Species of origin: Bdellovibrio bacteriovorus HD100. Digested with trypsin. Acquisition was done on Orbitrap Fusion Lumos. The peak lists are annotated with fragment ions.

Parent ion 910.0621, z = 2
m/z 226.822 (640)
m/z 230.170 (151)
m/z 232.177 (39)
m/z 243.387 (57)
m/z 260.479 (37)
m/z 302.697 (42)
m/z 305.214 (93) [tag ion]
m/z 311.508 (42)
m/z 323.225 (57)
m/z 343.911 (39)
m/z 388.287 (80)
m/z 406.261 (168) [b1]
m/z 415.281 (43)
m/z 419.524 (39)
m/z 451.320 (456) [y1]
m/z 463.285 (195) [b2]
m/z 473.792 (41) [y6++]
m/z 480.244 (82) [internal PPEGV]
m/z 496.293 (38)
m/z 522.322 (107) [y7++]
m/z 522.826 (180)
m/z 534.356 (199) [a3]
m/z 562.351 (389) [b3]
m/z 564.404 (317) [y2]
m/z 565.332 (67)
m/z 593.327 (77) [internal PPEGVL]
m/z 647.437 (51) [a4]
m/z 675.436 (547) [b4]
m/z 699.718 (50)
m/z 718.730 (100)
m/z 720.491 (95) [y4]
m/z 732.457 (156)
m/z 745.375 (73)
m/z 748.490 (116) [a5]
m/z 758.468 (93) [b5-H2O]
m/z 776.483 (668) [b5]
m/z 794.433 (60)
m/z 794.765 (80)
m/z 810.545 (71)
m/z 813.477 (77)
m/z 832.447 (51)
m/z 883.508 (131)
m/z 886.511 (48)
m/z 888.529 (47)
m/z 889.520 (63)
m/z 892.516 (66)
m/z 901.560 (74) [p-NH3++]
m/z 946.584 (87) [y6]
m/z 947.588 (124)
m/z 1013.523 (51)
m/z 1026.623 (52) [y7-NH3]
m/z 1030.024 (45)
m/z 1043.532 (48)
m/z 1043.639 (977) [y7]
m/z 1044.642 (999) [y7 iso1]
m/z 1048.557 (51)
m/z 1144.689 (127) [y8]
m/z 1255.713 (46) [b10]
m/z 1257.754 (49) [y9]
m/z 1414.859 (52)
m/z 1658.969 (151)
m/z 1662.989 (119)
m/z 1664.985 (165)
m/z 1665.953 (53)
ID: (tmtpro)-TGVLTPPEGVLK(tmtpro)
Certainty: very high
Modified residues: a TMTpro tag on the N-terminus and a TMTpro tag on K12
Molecular formula: C71[13C]14H145N15[15N]4O23
Calculated monoisotopic mass: 1818.1112 Da
Precursor mass error: -0.8 ppm
Matched intensity: 64%
Cleavages seen: 9 of 11
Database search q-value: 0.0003
Neutral mass: 1818.110 Da